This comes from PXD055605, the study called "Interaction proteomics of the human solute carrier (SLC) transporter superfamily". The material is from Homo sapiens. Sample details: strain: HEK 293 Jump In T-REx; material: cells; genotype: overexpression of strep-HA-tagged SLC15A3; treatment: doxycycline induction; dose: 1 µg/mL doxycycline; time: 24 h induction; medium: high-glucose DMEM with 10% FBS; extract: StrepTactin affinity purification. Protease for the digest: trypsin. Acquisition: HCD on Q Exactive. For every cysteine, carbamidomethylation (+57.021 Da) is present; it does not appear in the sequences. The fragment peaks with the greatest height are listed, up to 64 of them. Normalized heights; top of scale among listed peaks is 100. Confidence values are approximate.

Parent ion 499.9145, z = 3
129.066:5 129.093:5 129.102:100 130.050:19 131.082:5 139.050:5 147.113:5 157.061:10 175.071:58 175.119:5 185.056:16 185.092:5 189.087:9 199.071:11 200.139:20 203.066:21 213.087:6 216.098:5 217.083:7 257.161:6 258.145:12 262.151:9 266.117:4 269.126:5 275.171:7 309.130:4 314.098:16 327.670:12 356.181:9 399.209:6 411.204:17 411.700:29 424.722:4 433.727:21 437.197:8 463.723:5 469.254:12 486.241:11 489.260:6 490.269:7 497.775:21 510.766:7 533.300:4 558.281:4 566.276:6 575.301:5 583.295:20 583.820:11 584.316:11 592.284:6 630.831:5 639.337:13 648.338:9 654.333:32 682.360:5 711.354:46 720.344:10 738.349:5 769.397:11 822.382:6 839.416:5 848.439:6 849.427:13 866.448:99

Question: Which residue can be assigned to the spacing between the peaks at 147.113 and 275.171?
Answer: Here the gap is 128.058, a match for glutamine (Q) with its residue mass of 128.059.

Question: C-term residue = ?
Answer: K (lysine).

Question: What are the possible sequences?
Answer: DSETAKPSVNGHQK
Confidence in the match: confident, 99%

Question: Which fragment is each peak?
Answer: [(129.102, "y1-H2O"), (147.113, "y1"), (175.071, "a2"), (185.056, "b2-H2O"), (185.092, "PS internal"), (189.087, "SE-CO internal"), (199.071, "SE-H2O internal"), (200.139, "AK internal"), (203.066, "b2"), (217.083, "SE internal"), (257.161, "y2-H2O"), (258.145, "y2-NH3"), (275.171, "y2"), (309.130, "NGH internal"), (314.098, "b3-H2O"), (424.722, "y8-H2O^2"), (433.727, "y8^2"), (469.254, "y4"), (489.260, "y9-NH3^2"), (497.775, "y9^2"), (575.301, "y11-NH3^2"), (583.295, "y5"), (583.820, "y11^2"), (584.316, "y11^2+i"), (592.284, "PSVNGH internal"), (639.337, "y12-H2O^2"), (648.338, "y12^2"), (682.360, "y6"), (769.397, "y7"), (848.439, "y8-H2O"), (849.427, "y8-NH3"), (866.448, "y8")]
Another precursor seems to contribute: ASQGPASHSR (2+, m/z 499.24): y1 175.119, y2 262.151, y3 399.209, y4 486.241, y6 654.333, y7 711.354, y8 839.416